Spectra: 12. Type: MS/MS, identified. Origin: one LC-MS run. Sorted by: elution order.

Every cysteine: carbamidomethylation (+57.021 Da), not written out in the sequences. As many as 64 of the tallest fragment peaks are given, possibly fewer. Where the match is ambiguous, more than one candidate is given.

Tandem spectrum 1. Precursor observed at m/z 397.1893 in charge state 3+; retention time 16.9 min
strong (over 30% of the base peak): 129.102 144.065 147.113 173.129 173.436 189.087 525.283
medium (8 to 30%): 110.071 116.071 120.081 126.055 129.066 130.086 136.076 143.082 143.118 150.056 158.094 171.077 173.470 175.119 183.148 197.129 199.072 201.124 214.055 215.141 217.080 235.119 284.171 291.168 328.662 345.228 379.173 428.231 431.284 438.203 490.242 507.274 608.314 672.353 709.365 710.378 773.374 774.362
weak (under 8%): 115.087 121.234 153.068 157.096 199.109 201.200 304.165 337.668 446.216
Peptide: DTSLTM[Oxidation]PHGSK
Match confidence: very strong
Elemental formula: C48H80N14O19S | Calculated monoisotopic mass: 1188.5445 Da | From protein: DNA-directed RNA polymerase subunit beta (rpoB, Q8RHI6) | Measured neutral mass: 1188.546 Da
Identified fragments:
  147.113 y1
  291.168 y3
  428.231 y4
  525.283 y5
  773.374 y7
  217.080 b2
  129.102 y1-H2O
  130.086 y1-NH3
  507.274 y5-H2O
  709.365 y7-CH4SO
  199.072 b2-H2O
  189.087 a2
  379.173 internal PHGS
  110.071 H immonium

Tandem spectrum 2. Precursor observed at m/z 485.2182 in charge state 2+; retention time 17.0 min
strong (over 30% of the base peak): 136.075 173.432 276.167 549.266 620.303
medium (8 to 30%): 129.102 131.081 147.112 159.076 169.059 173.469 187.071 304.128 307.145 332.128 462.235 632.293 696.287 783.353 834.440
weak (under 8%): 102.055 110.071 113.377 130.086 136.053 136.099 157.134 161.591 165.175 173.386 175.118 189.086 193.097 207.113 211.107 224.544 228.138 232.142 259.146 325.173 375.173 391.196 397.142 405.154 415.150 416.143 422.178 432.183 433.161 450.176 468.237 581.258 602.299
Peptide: EGYASADTR
Match confidence: very strong
Elemental formula: C39H60N12O17 | Calculated monoisotopic mass: 968.4199 Da | From protein: Autotransporter beta-domain protein (HMPREF0397_2106, D5RFX1) | Measured neutral mass: 968.422 Da
Identified fragments:
  175.118 y1
  276.167 y2
  391.196 y3
  462.235 y4
  549.266 y5
  620.303 y6
  783.353 y7
  187.071 b2
  602.299 y6-H2O
  169.059 b2-H2O
  332.128 b3-H2O
  102.055 a1
  159.076 a2
  136.075 Y immonium

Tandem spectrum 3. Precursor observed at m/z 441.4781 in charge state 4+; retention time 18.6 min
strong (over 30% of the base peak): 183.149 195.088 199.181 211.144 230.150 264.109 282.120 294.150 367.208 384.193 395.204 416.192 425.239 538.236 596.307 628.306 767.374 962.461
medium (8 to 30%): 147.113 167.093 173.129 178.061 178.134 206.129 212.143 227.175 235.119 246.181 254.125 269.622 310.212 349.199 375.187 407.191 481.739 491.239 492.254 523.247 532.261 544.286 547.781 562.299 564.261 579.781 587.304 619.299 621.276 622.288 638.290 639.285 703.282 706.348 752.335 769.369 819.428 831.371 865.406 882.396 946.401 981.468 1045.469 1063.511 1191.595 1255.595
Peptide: ILSGHPLVDHREDM[Oxidation]K
Match confidence: very strong
Elemental formula: C75H123N23O24S | Calculated monoisotopic mass: 1761.8832 Da | From protein: UDP-3-O-acylglucosamine N-acyltransferase (lpxD, Q8R6D9) | Measured neutral mass: 1761.883 Da
Identified fragments:
  147.113 y1
  294.150 y2
  831.371 y6
  416.192 y6^2
  946.401 y7
  1045.469 y8
  523.247 y8^2
  579.781 y9^2
  1255.595 y10
  628.306 y10^2
  227.175 b2
  230.150 y2-CH4SO
  767.374 y6-CH4SO
  384.193 y6-CH4SO^2
  407.191 y6-H2O^2
  981.468 y8-CH4SO
  491.239 y8-CH4SO^2
  547.781 y9-CH4SO^2
  596.307 y10-CH4SO^2
  619.299 y10-H2O^2
  199.181 a2
  264.109 internal SGH-H2O
  282.120 internal SGH
  310.212 internal PLV
  395.204 internal LSGH
  425.239 internal PLVD
  538.236 internal DHRE
  562.299 internal PLVDH

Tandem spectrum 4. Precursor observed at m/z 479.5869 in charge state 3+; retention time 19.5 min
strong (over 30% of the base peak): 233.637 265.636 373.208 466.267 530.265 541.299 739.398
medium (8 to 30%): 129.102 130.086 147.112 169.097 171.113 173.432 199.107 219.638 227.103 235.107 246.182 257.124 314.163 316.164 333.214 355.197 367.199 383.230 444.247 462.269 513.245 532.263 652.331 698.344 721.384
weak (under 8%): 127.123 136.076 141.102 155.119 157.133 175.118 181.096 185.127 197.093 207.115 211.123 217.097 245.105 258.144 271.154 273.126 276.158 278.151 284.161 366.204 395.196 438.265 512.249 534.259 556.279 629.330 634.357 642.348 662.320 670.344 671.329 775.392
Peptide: [Acetyl]-KEVMPAPTPAPEK
Match confidence: very strong
Elemental formula: C64H105N15O20S | Calculated monoisotopic mass: 1435.7381 Da | From protein: Major outer membrane protein (HMPREF0397_1003, D5RCR8) | Measured neutral mass: 1435.739 Da
Identified fragments:
  147.112 y1
  276.158 y2
  373.208 y3
  444.247 y4
  541.299 y5
  271.154 y5^2
  642.348 y6
  739.398 y7
  171.113 b1
  530.265 b4
  265.636 b4^2
  314.163 b5^2
  129.102 y1-H2O
  130.086 y1-NH3
  258.144 y2-H2O
  355.197 y3-H2O
  721.384 y7-H2O
  512.249 b4-H2O
  513.245 b4-NH3
  257.124 b4-NH3^2
  141.102 internal PA-CO
  169.097 internal PA
  181.096 internal PT-H2O
  199.107 internal PT
  227.103 internal PE
  367.199 internal PAPT
  395.196 internal PAPE

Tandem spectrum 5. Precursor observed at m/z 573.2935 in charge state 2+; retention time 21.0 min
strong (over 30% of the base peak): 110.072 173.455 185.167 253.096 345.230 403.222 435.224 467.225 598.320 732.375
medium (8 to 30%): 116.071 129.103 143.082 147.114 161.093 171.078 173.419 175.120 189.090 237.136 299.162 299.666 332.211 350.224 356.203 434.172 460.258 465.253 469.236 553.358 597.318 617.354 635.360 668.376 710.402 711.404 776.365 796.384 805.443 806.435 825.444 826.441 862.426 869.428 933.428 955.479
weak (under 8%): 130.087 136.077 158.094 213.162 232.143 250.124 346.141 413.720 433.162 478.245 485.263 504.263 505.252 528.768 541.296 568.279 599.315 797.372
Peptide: LVHDLVM[Oxidation]M[Oxidation]R
Match confidence: strong
Elemental formula: C48H84N14O14S2 | Calculated monoisotopic mass: 1144.5733 Da | From protein: L-lysine 2,3-aminomutase (kamA, Q8RHX4) | Measured neutral mass: 1144.572 Da
Identified fragments:
  175.120 y1
  796.384 y6
  933.428 y7
  467.225 y7^2
  213.162 b2
  350.224 b3
  465.253 b4
  158.094 y1-NH3
  617.354 y5-CH4SO
  435.224 y7-CH4SO^2
  332.211 b3-H2O
  806.435 b7-H2O
  185.167 a2
  110.072 H immonium
Probable second peptide in the scan: STEDLHDLGR [z=2] - b2 189.090, y2 232.143, y3 345.230, b4 433.162, y4 460.258, y5 597.318, y6 710.402

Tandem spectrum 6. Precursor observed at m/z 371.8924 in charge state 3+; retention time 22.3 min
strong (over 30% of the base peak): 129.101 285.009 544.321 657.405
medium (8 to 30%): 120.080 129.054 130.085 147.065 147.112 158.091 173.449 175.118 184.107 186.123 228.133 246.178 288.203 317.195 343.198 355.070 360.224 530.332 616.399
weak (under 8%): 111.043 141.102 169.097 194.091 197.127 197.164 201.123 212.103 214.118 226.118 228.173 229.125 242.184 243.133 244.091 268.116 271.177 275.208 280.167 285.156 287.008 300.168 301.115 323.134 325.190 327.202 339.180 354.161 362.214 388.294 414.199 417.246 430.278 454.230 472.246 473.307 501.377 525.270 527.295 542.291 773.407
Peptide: VKLGNEINVK
Match confidence: strong
Elemental formula: C49H88N14O15 | Calculated monoisotopic mass: 1112.6554 Da | From protein: Efflux transporter, RND family, MFP subunit (HMPREF0397_1743, D5REV8) | Measured neutral mass: 1112.655 Da
Identified fragments:
  147.112 y1
  246.178 y2
  360.224 y3
  473.307 y4
  773.407 y7
  228.173 b2
  129.101 y1-H2O
  130.085 y1-NH3
  343.198 y3-NH3

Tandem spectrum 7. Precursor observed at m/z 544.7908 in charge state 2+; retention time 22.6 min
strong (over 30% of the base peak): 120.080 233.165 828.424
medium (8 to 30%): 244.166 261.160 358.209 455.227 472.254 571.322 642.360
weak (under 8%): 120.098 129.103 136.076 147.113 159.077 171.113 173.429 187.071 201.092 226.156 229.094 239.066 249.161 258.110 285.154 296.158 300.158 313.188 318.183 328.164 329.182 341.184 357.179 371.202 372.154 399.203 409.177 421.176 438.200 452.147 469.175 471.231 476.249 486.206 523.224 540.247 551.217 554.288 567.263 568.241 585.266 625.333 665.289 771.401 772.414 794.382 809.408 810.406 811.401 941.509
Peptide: FIGEAVNNPK
Match confidence: very strong
Elemental formula: C49H77N13O15 | Calculated monoisotopic mass: 1087.5662 Da | From protein: Phosphoglycerate kinase (pgk, Q8RFN7) | Measured neutral mass: 1087.567 Da
Identified fragments:
  147.113 y1
  244.166 y2
  358.209 y3
  472.254 y4
  571.322 y5
  642.360 y6
  771.401 y7
  828.424 y8
  941.509 y9
  261.160 b2
  318.183 b3
  129.103 y1-H2O
  226.156 y2-H2O
  341.184 y3-NH3
  455.227 y4-NH3
  625.333 y6-NH3
  810.406 y8-H2O
  811.401 y8-NH3
  233.165 a2
  159.077 internal GE-CO
  171.113 internal IG
  187.071 internal GE
  229.094 internal NN
  258.110 internal GEA
  300.158 internal IGE
  328.164 internal VNN
  357.179 internal GEAV
  399.203 internal AVNN
  120.080 F immonium

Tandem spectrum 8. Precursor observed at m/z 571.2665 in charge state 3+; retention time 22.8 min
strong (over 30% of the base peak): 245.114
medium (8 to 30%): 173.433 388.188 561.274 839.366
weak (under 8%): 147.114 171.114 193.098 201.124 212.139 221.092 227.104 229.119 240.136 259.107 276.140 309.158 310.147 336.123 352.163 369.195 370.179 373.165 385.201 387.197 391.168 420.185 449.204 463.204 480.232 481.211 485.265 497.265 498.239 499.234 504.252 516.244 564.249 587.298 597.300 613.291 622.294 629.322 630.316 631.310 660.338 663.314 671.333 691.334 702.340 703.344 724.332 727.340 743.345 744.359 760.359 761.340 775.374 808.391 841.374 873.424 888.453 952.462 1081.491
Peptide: M[Oxidation]KDLGYDLEKNGSPE
Match confidence: very strong
Elemental formula: C72H114N18O28S | Calculated monoisotopic mass: 1710.7771 Da | From protein: DNA-directed RNA polymerase subunit alpha (rpoA, Q8RE44) | Measured neutral mass: 1710.778 Da
Identified fragments:
  245.114 y2
  631.310 y6
  760.359 y7
  873.424 y8
  276.140 b2
  391.168 b3
  504.252 b4
  561.274 b5
  724.332 b6
  839.366 b7
  420.185 b7^2
  952.462 b8
  1081.491 b9
  227.104 y2-H2O
  613.291 y6-H2O
  212.139 b2-CH4SO
  660.338 b6-CH4SO
  888.453 b8-CH4SO
  171.114 internal LG
  193.098 internal GY-CO
  201.124 internal DL-CO
  221.092 internal GY
  229.119 internal DL
  259.107 internal NGS
  336.123 internal GYD
  449.204 internal DLGY

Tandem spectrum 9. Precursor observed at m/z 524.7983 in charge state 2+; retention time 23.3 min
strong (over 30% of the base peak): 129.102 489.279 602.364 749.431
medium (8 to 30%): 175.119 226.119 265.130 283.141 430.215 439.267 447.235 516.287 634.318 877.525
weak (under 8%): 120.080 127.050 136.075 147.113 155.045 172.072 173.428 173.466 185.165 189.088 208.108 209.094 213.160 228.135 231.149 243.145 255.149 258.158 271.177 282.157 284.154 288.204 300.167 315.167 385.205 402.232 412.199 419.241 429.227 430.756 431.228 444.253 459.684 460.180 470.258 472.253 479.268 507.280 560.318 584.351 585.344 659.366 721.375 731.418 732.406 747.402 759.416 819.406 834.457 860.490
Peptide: GNKFLSNIR
Match confidence: very strong
Elemental formula: C46H77N15O13 | Calculated monoisotopic mass: 1047.5825 Da | From protein: Ribosome-binding ATPase YchF (ychF, D5RB30) | Measured neutral mass: 1047.582 Da
Identified fragments:
  175.119 y1
  288.204 y2
  489.279 y4
  602.364 y5
  749.431 y6
  877.525 y7
  439.267 y7^2
  172.072 b2
  300.167 b3
  447.235 b4
  560.318 b5
  271.177 y2-NH3
  472.253 y4-NH3
  584.351 y5-H2O
  731.418 y6-H2O
  732.406 y6-NH3
  430.756 y7-NH3^2
  155.045 b2-NH3
  282.157 b3-H2O
  283.141 b3-NH3
  429.227 b4-H2O
  419.241 a4
  516.287 p-NH3^2
  228.135 internal NI
  243.145 internal NK
  315.167 internal LSN
  120.080 F immonium

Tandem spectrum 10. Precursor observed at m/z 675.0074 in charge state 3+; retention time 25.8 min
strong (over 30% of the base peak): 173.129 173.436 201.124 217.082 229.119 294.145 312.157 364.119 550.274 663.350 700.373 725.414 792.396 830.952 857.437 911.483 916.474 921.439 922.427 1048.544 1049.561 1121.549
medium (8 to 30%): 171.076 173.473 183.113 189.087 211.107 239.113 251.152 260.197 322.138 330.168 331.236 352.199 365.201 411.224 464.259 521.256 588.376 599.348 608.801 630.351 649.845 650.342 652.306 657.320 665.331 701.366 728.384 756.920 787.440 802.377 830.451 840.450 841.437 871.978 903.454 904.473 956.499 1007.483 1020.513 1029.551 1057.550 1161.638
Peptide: TDM[Oxidation]FLTHLHADHSGLALK
Match confidence: very strong
Elemental formula: C89H139N25O27S | Calculated monoisotopic mass: 2021.9993 Da | From protein: Metallo-beta-lactamase domain protein (HMPREF0397_1738, D5REV3) | Measured neutral mass: 2022.000 Da
Identified fragments:
  260.197 y2
  331.236 y3
  588.376 y6
  840.450 y8
  911.483 y9
  1048.544 y10
  1161.638 y11
  649.845 y12^2
  700.373 y13^2
  756.920 y14^2
  830.451 y15^2
  217.082 b2
  364.119 b3
  189.087 a2
  352.199 internal LTH
  650.342 y12^2 13C
  830.952 y15^2 13C
Probable second peptide in the scan: EVTVEEINAAM[Oxidation]K [z=2] - b2 229.119, b3 330.168, y6 663.350, y7 792.396, y8 921.439, y10 1121.549

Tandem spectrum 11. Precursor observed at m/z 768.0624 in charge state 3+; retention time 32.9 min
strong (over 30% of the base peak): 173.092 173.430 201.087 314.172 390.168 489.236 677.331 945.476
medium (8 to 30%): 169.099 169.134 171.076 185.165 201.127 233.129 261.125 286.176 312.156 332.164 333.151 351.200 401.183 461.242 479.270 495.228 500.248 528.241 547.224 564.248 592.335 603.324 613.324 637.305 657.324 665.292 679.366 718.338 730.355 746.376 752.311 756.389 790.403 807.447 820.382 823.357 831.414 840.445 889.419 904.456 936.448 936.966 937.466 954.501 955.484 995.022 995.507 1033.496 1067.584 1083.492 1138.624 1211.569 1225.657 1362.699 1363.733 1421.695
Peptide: AEIVPVDSEHSALFQSLQGFK
Match confidence: very strong
Elemental formula: C104H160N26O33 | Calculated monoisotopic mass: 2301.1641 Da | From protein: 1-deoxy-D-xylulose 5-phosphate reductoisomerase (dxr, Q8R622) | Measured neutral mass: 2301.165 Da
Identified fragments:
  351.200 y3
  479.270 y4
  592.335 y5
  679.366 y6
  807.447 y7
  954.501 y8
  1067.584 y9
  1138.624 y10
  1225.657 y11
  613.324 y11^2
  1362.699 y12
  746.376 y13^2
  945.476 y17^2
  995.022 y18^2
  201.087 b2
  314.172 b3
  790.403 y7-NH3
  937.466 y8-NH3
  936.966 y17-NH3^2
  173.092 a2
  286.176 a3
  312.156 internal PVD
  665.292 internal PVDSEH

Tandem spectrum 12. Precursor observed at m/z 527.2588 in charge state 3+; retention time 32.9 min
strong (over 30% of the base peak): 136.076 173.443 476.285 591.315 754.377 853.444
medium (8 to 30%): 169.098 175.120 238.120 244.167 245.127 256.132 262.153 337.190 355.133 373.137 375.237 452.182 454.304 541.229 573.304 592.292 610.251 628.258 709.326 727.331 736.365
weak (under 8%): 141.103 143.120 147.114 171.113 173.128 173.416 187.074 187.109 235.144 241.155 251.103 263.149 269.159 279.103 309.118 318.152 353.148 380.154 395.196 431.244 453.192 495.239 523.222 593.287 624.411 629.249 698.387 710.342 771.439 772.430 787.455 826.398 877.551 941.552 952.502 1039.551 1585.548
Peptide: EGADPASVVYDTLSR
Match confidence: very strong
Elemental formula: C67H106N18O26 | Calculated monoisotopic mass: 1578.7526 Da | From protein: Signal recognition particle receptor FtsY (ftsY, D5RCM6) | Measured neutral mass: 1578.755 Da
Identified fragments:
  175.120 y1
  262.153 y2
  375.237 y3
  476.285 y4
  591.315 y5
  754.377 y6
  853.444 y7
  1039.551 y9
  187.074 b2
  373.137 b4
  541.229 b6
  628.258 b7
  727.331 b8
  826.398 b9
  245.127 y2-NH3
  573.304 y5-H2O
  736.365 y6-H2O
  452.182 b5-H2O
  523.222 b6-H2O
  610.251 b7-H2O
  709.326 b8-H2O
  141.103 internal PA-CO
  169.098 internal PA
  187.109 internal SV
  238.120 internal PAS-H2O
  256.132 internal PAS
  136.076 Y immonium

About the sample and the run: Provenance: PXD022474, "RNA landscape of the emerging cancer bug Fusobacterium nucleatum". In terms of species, the sample is from Fusobacterium nucleatum subsp. nucleatum ATCC 23726. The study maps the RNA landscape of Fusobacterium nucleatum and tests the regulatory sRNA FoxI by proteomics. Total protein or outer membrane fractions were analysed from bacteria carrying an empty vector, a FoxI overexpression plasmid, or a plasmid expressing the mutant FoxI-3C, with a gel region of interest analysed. Recorded for this sample: strain: ATCC 23726. Digestion protease: trypsin. Setup: Orbitrap Fusion, HCD.